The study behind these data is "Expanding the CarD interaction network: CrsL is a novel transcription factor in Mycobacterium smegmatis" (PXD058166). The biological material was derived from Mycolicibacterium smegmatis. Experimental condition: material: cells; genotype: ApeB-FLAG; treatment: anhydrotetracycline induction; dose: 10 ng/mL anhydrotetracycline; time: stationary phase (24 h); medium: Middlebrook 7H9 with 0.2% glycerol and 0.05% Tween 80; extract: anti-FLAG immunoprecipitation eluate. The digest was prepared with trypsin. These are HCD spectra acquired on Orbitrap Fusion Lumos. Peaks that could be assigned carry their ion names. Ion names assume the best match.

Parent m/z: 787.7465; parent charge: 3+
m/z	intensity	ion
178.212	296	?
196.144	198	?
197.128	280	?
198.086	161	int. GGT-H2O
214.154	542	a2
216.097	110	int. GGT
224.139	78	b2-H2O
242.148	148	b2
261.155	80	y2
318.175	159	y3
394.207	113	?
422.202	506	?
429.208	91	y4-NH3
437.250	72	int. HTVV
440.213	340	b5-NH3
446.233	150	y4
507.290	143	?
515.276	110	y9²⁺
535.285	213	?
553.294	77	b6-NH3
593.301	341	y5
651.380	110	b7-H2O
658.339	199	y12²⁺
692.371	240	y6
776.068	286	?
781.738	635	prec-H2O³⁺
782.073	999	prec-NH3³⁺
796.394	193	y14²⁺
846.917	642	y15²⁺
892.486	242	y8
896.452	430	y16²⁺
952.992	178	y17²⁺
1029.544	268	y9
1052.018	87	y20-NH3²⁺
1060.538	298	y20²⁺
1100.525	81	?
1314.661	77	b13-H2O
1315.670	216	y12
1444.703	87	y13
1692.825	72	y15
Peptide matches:
- QLGGTLVTFEGTQHTVVFQGNK: 0.99
PTMs: none
Formula: C105H165N29O33
Calculated mass: 2360.2125 Da
Cleavages seen: 14 of 21
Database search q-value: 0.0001
Taxon: Mycolicibacterium smegmatis
Residues whose order the peaks leave open: Q1-L2, G3-T5, G11-Q13, T15-V16, N21-K22